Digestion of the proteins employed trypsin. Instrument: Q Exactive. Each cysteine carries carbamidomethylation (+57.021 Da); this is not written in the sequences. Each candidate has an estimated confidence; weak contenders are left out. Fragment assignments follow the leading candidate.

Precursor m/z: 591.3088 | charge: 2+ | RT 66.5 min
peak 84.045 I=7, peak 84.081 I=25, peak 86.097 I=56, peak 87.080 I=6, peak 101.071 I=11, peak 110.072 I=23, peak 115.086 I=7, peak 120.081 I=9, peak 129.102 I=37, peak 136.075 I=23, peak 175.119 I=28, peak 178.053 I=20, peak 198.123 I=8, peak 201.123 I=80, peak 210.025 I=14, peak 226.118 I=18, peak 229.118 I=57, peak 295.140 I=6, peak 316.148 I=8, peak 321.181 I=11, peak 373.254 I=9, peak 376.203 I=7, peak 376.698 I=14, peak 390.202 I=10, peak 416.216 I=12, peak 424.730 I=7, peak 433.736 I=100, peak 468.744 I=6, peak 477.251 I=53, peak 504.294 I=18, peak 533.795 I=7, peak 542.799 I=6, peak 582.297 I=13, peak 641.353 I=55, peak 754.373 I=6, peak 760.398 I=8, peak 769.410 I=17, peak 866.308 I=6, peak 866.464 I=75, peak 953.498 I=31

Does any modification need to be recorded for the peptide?
None to report.

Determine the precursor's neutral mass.
Take the m/z, subtract 1.00728, multiply what remains by 2, and you get 1180.603 Da.

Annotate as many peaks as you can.
175.119 y(1); 373.254 y(3); 504.294 y(4); 641.353 y(5); 321.181 y(5)++; 769.410 y(6); 866.464 y(7); 433.736 y(7)++; 953.498 y(8); 477.251 y(8)++; 533.795 y(9)++; 229.118 b(2); 316.148 b(3); 376.698 y(6)-NH3++; 468.744 y(8)-NH3++; 201.123 a(2); 582.297 p-H2O++; 198.123 int(PQ-CO); 226.118 int(PQ); 84.045 imm Q-NH3; 86.097 imm L/I; 101.071 imm Q; 110.072 imm H

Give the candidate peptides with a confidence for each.
DLSPQHMVVR
Match probability: 99%

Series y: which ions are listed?
y1, y3, y4, y5, y6, y7, y8 and y9.